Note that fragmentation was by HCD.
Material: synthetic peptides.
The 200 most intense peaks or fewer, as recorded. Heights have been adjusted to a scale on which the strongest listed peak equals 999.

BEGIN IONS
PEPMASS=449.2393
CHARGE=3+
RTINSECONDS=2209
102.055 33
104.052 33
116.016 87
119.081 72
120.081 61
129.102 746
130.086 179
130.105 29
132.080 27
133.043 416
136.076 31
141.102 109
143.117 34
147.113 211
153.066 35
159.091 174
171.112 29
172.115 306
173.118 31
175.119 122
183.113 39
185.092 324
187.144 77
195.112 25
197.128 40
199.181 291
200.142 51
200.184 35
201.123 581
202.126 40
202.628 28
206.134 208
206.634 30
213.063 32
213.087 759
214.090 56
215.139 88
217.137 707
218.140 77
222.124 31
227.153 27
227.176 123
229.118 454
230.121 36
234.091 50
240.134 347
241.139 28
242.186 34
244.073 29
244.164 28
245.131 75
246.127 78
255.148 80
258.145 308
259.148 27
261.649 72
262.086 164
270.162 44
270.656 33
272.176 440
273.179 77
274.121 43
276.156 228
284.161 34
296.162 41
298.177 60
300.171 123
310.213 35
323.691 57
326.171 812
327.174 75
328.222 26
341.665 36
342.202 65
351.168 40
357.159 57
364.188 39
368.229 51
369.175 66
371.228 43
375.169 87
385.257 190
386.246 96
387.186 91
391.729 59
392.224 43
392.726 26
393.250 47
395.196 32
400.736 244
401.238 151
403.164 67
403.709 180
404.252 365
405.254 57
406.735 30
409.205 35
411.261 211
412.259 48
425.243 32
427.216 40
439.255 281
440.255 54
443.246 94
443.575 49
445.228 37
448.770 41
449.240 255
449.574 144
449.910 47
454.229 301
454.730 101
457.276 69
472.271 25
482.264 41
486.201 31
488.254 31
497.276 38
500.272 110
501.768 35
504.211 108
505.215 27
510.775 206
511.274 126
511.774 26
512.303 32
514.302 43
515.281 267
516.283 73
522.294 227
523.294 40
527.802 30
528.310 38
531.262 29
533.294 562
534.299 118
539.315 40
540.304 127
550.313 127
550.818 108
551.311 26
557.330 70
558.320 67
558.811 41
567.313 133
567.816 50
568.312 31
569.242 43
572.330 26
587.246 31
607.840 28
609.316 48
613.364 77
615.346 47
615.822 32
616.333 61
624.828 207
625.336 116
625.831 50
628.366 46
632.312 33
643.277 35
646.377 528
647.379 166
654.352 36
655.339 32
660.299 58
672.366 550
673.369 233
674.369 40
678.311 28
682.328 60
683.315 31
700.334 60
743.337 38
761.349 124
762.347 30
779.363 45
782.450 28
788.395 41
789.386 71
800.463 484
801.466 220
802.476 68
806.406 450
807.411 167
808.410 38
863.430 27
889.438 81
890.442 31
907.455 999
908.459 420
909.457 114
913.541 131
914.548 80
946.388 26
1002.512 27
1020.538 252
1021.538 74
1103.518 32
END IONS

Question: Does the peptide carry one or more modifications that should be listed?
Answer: Yes, it bears carbamidomethylation on C6.

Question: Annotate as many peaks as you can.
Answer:
m/z 147.113: y(1)
m/z 276.156: y(2)
m/z 404.252: y(3)
m/z 533.294: y(4)
m/z 646.377: y(5)
m/z 323.691: y(5)^2
m/z 806.406: y(6)
m/z 403.709: y(6)^2
m/z 907.455: y(7)
m/z 454.229: y(7)^2
m/z 1020.538: y(8)
m/z 510.775: y(8)^2
m/z 567.313: y(9)^2
m/z 624.828: y(10)^2
m/z 213.087: b(2)
m/z 326.171: b(3)
m/z 439.255: b(4)
m/z 540.304: b(5)
m/z 700.334: b(6)
m/z 129.102: y(1)-H2O
m/z 130.086: y(1)-NH3
m/z 258.145: y(2)-H2O
m/z 515.281: y(4)-H2O
m/z 628.366: y(5)-H2O
m/z 788.395: y(6)-H2O
m/z 789.386: y(6)-NH3
m/z 395.196: y(6)-NH3^2
m/z 889.438: y(7)-H2O
m/z 445.228: y(7)-H2O^2
m/z 501.768: y(8)-H2O^2
m/z 615.822: y(10)-H2O^2
m/z 522.294: b(5)-H2O
m/z 682.328: b(6)-H2O
m/z 185.092: a(2)
m/z 298.177: a(3)
m/z 411.261: a(4)
m/z 449.240: p^3
m/z 187.144: int. IT-CO
m/z 197.128: int. IT-H2O
m/z 199.181: int. LI-CO
m/z 201.123: int. DL-CO
m/z 215.139: int. IT
m/z 227.176: int. LI
m/z 229.118: int. DL
m/z 234.091: int. TC(cam)-CO
m/z 244.073: int. TC(cam)-H2O
m/z 246.127: int. C(cam)L-CO
m/z 262.086: int. TC(cam)
m/z 274.121: int. C(cam)L
m/z 310.213: int. LIT-H2O
m/z 328.222: int. LIT
m/z 342.202: int. DLI
m/z 357.159: int. ITC(cam)-H2O
m/z 369.175: int. EKE-H2O
m/z 371.228: int. LEK
m/z 375.169: int. ITC(cam)
m/z 387.186: int. EKE
m/z 403.164: int. C(cam)LE
m/z 488.254: int. LITC(cam)
m/z 500.272: int. LEKE
m/z 504.211: int. TC(cam)LE
m/z 531.262: int. C(cam)LEK
m/z 102.055: imm. E
m/z 133.043: imm. C(cam)
m/z 130.105: y(1)-H2O+i
m/z 200.184: int. LI-CO+i
m/z 202.126: int. DL-CO+i
m/z 214.090: b(2)+i
m/z 230.121: int. DL+i
m/z 259.148: y(2)-H2O+i
m/z 327.174: b(3)+i
m/z 405.254: y(3)+i
m/z 440.255: b(4)+i
m/z 449.574: p^3+i
m/z 449.910: p^3+2i
m/z 454.730: y(7)^2+i
m/z 505.215: int. TC(cam)LE+i
m/z 511.274: y(8)^2+i
m/z 511.774: y(8)^2+2i
m/z 516.283: y(4)-H2O+i
m/z 523.294: b(5)-H2O+i
m/z 534.299: y(4)+i
m/z 567.816: y(9)^2+i
m/z 568.312: y(9)^2+2i
m/z 647.379: y(5)+i
m/z 807.411: y(6)+i
m/z 808.410: y(6)+2i
m/z 890.442: y(7)-H2O+i
m/z 908.459: y(7)+i
m/z 909.457: y(7)+2i
m/z 1021.538: y(8)+i

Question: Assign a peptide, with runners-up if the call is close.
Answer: PDLITC(cam)LEKEK - 99%
Probable co-eluting peptide: MIWIKGTEPLR (3+), giving y(1) 175.119, b(2) 245.131, y(3) 385.257, y(5) 615.346, y(6) 672.366, y(7) 800.463, y(8) 913.541